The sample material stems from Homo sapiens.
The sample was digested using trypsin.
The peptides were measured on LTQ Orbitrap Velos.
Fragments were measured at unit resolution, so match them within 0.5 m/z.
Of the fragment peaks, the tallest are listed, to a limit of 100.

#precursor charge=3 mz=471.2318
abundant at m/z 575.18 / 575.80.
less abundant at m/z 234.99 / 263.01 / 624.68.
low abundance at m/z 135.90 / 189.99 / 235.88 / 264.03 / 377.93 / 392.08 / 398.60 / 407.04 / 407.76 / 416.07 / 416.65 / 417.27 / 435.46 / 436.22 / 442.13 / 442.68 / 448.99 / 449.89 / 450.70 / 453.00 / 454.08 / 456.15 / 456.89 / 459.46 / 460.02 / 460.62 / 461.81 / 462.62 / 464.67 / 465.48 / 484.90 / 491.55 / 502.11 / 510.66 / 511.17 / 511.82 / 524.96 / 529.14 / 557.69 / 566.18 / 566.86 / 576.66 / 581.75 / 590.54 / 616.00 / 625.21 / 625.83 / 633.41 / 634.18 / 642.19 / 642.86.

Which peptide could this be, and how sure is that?
YVEHSVRYQCK, firm, 99%

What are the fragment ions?
234.99 = a2, 263.01 = b2, 392.08 = b3, 442.13 = y7^2, 465.48 = p-H2O^3, 510.66 = y8^2, 566.18 = y9-H2O^2, 575.18 = y9^2, 625.21 = y10^2, 633.41 = b10^2

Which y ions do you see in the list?
y7, y8, y9 and y10.

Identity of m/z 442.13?
Peak m/z 442.13 -> y7^2: the last 7 residues (SVRYQCK), charge 2+.

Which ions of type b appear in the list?
b2, b3 and b10.